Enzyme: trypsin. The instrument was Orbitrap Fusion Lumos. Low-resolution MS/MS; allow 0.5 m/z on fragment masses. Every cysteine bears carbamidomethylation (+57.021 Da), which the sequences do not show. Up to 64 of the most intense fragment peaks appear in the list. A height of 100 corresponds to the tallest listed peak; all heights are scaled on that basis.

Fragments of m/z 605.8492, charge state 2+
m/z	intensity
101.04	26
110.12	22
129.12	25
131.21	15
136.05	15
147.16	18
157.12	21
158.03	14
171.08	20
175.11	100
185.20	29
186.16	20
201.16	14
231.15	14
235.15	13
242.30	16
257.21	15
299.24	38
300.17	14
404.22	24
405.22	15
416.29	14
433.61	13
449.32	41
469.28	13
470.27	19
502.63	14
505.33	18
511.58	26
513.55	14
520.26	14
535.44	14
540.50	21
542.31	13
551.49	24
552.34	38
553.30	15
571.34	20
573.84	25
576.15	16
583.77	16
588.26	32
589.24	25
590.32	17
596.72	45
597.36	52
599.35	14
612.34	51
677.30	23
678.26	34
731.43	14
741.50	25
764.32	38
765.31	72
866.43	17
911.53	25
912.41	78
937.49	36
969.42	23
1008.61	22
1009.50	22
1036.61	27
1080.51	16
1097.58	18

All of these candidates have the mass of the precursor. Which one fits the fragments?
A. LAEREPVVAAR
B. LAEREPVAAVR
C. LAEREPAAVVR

It's B: LAEREPVAAVR. b and y ions matched: 12 for A, 16 for B and 13 for C.

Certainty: 0.99
What each peak is:
157.12,a2 or y1-H2O
175.11,y1
185.20,b2
257.21,y2-NH3
416.29,y4
449.32,y8^2+
470.27,b4
571.34,a5
596.72,prec-H2O^2+
599.35,b5
612.34,y6
741.50,y7
866.43,b8
937.49,b9
1008.61,y9-H2O or a10
1036.61,b10
1097.58,y10